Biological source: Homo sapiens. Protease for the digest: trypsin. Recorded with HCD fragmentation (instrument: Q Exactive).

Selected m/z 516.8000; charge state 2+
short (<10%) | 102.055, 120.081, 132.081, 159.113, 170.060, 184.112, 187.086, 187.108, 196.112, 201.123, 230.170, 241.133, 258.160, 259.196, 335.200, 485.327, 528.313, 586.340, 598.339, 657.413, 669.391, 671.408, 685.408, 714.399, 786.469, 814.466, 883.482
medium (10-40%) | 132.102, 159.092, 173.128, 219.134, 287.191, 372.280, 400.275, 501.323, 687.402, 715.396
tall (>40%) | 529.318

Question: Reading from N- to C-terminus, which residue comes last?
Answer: L/I, leucine or isoleucine.

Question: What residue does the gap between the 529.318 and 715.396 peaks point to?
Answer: The separation is 186.078, consistent with tryptophan (W) at residue mass 186.079.

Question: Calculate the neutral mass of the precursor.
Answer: 1031.585 Da; that is (m/z − 1.00728) times 2.

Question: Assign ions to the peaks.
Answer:
| m/z | ion |
|---|---|
| 102.055 | imm E |
| 132.102 | y1 |
| 159.092 | imm W |
| 159.113 | int. VS-CO |
| 187.108 | int. VS |
| 201.123 | y2-H2O |
| 219.134 | y2 |
| 230.170 | cleaved tag |
| 259.196 | a1 |
| 287.191 | b1 |
| 372.280 | a2 |
| 400.275 | b2 |
| 501.323 | a3 |
| 529.318 | b3 |
| 687.402 | a4 |
| 715.396 | b4 |
| 786.469 | a5 |
| 814.466 | b5 |
| 883.482 | b6-H2O |

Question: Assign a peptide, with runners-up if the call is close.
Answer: [TMT6plex]-GLEWVSL
Probability: 99%
Lower-ranked matches: -

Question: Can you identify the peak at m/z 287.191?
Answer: The peak at m/z 287.191 comes from b1, that is, the first residue (G), charge 1+.